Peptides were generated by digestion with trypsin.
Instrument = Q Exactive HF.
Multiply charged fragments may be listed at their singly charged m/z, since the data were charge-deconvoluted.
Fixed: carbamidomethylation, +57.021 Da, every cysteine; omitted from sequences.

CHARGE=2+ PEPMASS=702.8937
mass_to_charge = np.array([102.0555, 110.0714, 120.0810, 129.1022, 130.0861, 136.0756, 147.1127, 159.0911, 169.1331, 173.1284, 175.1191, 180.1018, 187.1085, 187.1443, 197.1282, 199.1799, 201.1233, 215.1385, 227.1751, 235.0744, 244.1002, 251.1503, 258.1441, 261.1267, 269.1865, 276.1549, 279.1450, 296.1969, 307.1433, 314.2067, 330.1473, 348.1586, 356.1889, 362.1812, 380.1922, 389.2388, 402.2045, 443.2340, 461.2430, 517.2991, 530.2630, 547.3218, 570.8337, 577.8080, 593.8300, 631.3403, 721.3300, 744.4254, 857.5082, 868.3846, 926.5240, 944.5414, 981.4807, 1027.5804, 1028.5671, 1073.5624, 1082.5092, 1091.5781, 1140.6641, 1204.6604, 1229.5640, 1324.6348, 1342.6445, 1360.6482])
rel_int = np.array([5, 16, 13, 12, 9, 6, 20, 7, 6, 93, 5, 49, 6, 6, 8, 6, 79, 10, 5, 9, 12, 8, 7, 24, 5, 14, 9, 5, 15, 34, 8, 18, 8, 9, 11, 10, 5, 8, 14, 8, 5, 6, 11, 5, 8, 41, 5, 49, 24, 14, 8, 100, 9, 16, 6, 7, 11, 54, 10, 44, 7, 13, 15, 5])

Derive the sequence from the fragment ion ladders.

From precursor m/z 702.8937 and charge 2+, the neutral mass comes to 1403.773 Da.

y ladder from the C-terminus, baseline water + proton = 19.018:
y1 147.1127: +128.0949 = K
y2 276.1549: +129.0422 = E
y3 389.2388: +113.0839 = L/I
y4 517.2991: +128.0603 = Q
y5 631.3403: +114.0412 = N
y6 744.4254: +113.0851 = L/I
y7 857.5082: +113.0828 = L/I
y8 944.5414: +87.0332 = S
y9 1091.5781: +147.0367 = M(+15.99)
y10 1204.6604: +113.0823 = L/I
From the last y ion to the whole peptide (MH+): 200.12 = a gap, perhaps L/I + S, or T + V

b-ion series, N-terminus onward, starting at 1.007 (a proton):
b2 201.1233: +200.1160 = a gap, perhaps L/I + S, or T + V
b3 314.2067: +113.0834 = L/I
b4 461.2430: +147.0363 = M(+15.99)

These singly charged ions give only part of the sequence: <gap 200.1160>LM[+15.9949]SLLNQLEK. L = Leu or Ile.

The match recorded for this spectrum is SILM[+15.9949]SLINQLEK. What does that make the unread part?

- SI: calculated 200.116, observed 200.1160
Whole peptide: calculated 1403.769 Da, measured 1403.773.

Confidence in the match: 99%
Identified fragments: 102.0555 [imm E] | 129.1022 [y1-18] | 130.0861 [y1-17] | 147.1127 [y1] | 173.1284 [a2] | 199.1799 [internal IL-28] | 201.1233 [b2] | 227.1751 [internal IL] | 235.0744 [internal M[+15.9949]S] | 258.1441 [y2-18] | 261.1267 [internal LM[+15.9949]] | 276.1549 [y2] | 296.1969 [b3-18] | 314.2067 [b3] | 330.1473 [internal LM[+15.9949]S-18] | 348.1586 [internal LM[+15.9949]S] | 389.2388 [y3] | 443.2340 [b4-18] | 461.2430 [b4] | 517.2991 [y4] | 530.2630 [b5-18] | 593.8300 [y10-18^2] | 631.3403 [y5] | 744.4254 [y6] | 857.5082 [y7] | 926.5240 [y8-18] | 944.5414 [y8] | 1027.5804 [y9-64] | 1073.5624 [y9-18] | 1091.5781 [y9] | 1140.6641 [y10-64] | 1204.6604 [y10]